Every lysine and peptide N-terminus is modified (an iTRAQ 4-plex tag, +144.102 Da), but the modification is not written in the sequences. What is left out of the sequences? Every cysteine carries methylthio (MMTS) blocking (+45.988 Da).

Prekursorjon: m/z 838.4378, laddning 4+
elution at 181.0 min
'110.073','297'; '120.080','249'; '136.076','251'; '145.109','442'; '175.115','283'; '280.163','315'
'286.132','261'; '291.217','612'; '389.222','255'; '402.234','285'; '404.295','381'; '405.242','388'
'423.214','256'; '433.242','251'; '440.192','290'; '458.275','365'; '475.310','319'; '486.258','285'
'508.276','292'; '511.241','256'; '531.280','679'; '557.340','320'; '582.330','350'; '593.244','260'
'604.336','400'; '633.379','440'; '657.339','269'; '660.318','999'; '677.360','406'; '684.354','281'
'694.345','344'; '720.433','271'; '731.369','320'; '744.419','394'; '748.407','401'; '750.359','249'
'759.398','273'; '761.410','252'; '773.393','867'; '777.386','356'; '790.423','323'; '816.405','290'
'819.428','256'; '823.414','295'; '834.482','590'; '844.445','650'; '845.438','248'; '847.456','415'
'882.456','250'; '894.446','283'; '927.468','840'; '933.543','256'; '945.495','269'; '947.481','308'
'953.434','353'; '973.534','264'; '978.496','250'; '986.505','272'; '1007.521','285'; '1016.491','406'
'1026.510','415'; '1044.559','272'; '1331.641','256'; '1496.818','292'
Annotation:
291.22  y1 +K
404.30  y2 +L
720.43  y6
834.48  y7 +N
933.54  y8 +V
402.23  b2 +AW
531.28  b3 +E
660.32  b4 +E
773.39  b5 +L
844.45  b6 +A
945.50  b7 +T
1044.56  b8 +V
458.28  y8-18^2
927.47  b7-18
136.08  Y immonium
145.11  cleaved tag
Possible peptides:
  AWEELATVIDVEQEVTPVTYVNSSAALK (fairly high)
Mods: only the fixed ones
Chemical formula: C145[13C]6H240N34[15N]2O49
Precursor error: -9.4 ppm
Bond coverage: 12 of 27
Species: Acidithiobacillus ferrooxidans
Precursor neutral mass: 3349.722 Da

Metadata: In terms of species, the sample is from Acidithiobacillus ferrooxidans ATCC 53993. Sample details: strain: ATCC 53993; material: cells; itraq mix: control (114), adapted to 100 mM CdSO4 (115), 60 min shock in 75 mM CdSO4 (116). The proteins were cleaved with trypsin. Acquired on TripleTOF 5600.